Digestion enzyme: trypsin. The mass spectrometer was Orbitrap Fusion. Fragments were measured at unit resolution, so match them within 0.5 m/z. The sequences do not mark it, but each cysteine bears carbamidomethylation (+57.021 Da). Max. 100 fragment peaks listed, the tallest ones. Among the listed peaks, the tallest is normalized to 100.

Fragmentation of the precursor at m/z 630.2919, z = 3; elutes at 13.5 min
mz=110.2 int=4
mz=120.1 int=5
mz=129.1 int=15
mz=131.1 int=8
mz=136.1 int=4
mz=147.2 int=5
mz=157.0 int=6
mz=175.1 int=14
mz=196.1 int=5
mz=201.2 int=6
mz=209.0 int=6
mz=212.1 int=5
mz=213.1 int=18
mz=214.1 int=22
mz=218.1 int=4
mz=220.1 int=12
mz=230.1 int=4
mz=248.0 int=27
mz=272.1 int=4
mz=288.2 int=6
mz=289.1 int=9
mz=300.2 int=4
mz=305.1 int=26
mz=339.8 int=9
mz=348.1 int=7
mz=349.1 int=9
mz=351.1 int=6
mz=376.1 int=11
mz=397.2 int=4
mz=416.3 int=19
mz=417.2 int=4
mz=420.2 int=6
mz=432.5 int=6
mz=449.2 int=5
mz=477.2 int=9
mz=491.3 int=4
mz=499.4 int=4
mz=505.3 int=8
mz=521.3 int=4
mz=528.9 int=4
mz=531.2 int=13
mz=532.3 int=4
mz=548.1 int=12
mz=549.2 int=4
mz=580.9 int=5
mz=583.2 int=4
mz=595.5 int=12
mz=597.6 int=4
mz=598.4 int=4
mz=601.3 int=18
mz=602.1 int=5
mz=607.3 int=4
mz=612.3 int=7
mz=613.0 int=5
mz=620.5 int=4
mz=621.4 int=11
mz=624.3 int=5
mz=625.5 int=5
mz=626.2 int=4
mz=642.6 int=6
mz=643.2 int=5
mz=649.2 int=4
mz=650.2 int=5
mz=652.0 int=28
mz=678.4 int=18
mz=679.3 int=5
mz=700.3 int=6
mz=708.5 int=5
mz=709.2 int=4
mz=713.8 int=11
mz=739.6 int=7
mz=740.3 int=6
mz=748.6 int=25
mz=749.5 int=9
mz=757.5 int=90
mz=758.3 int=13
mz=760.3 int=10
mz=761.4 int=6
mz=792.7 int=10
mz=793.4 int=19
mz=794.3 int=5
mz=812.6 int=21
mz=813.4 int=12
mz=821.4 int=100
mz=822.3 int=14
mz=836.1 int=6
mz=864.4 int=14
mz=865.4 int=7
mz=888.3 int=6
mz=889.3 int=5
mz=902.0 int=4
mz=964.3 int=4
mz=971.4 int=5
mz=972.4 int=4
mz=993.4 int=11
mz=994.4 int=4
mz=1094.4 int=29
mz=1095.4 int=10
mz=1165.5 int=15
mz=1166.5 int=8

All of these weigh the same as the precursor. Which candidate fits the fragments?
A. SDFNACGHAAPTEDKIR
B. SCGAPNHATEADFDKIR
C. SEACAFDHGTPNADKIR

The peptide is SCGAPNHATEADFDKIR (B).

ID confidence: 99%
Peak labels: 120.1 [F immonium], 157.0 [y1-H2O], 175.1 [y1], 220.1 [a2], 248.0 [b2], 288.2 [y2], 305.1 [b3], 339.8 [y5(2+)], 376.1 [b4], 416.3 [y3], 417.2 [y3 M+1], 531.2 [y4], 532.3 [y4 M+1], 583.2 [y10(2+)], 601.3 [y16(3+)], 652.0 [y11(2+)], 678.4 [y5], 679.3 [y5 M+1], 757.5 [y13(2+)], 793.4 [y6], 794.3 [y6 M+1], 821.4 [y15(2+)], 864.4 [y7], 865.4 [y7 M+1], 993.4 [y8], 994.4 [y8 M+1], 1094.4 [y9], 1095.4 [y9 M+1], 1165.5 [y10], 1166.5 [y10 M+1]